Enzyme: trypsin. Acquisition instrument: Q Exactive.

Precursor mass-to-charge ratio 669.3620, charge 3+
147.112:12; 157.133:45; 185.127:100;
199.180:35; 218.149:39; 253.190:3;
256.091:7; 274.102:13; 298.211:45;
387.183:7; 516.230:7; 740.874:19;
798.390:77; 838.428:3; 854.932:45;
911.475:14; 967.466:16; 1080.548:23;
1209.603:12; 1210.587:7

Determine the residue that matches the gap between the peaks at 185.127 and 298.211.
The gap comes to 113.084. The residue that fits is leucine or isoleucine (L/I), residue mass 113.084.

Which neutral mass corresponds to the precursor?
That works out to 2005.064 Da: (m/z − 1.00728) × 3.

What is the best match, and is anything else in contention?
IALIN[+0.9840]SALEIEKTEFDAK
Confidence: 0.98

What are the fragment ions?
147.112: y1 | 157.133: a2 | 185.127: b2 | 218.149: y2 | 256.091: int(N[+0.9840]SA-H2O) | 274.102: int(N[+0.9840]SA) | 298.211: b3 | 387.183: int(IN[+0.9840]SA) | 740.874: y13++ | 798.390: y14++ | 838.428: y7 | 854.932: y15++ | 911.475: y16++ | 967.466: y8 | 1080.548: y9 | 1209.603: y10

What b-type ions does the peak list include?
b2 and b3.

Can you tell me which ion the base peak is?
The peak at m/z 185.127 comes from b2, that is, the first 2 residues (IA), charge 1+.